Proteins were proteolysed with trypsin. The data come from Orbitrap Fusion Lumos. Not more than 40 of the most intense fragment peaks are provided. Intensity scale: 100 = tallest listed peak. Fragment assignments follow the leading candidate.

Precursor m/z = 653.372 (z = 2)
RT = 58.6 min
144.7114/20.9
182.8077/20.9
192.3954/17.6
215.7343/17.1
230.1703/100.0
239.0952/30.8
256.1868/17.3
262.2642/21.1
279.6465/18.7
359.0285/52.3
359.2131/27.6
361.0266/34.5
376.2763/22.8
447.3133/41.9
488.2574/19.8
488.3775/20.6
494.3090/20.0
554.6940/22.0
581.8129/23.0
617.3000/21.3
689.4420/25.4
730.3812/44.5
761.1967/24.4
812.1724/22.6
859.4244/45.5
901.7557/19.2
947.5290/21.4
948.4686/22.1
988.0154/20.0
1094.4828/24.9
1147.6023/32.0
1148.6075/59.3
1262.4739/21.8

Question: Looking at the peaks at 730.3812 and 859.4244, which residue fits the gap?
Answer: Measured gap 129.0432 versus residue mass 129.0426: a match to glutamate (E).

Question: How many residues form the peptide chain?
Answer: Residue count: 7.

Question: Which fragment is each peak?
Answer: 230.1703 cleaved tag | 359.2131 b(1) | 376.2763 y(1) | 447.3133 y(2) | 488.2574 b(2) | 617.3000 b(3) | 689.4420 y(4) | 730.3812 b(4) | 859.4244 b(5) | 947.5290 y(6)

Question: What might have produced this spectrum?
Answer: (+229.16)-EEELEAK(+229.16) (confidence 99%)

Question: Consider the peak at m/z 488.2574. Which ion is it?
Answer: Ion b(2) is the peak at m/z 488.2574: the first 2 residues (EE), charge 1+.

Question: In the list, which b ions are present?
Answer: b1, b2, b3, b4 and b5.